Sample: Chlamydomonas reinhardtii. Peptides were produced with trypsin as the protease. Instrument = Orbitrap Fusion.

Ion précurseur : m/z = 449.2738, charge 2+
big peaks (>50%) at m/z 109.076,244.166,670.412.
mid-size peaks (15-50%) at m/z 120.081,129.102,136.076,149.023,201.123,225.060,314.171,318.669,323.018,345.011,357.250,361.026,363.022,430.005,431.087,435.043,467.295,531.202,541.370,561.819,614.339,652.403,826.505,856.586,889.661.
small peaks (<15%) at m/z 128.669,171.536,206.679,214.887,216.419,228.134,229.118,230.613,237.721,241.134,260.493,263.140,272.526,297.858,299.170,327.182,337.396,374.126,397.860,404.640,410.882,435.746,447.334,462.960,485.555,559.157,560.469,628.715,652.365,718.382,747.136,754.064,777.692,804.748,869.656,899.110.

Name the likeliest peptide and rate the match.
AGVEALLPK
Chance of being right: 99%
Other contenders: none

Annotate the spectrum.
y2 +PK	244.166
y3 +L	357.250
y5 +AL	541.370
y6 +E	670.412
y8 +GV	826.505
b3 +AGV	228.134
y1-H2O	129.102
y6-H2O	652.403
int. EAL	314.171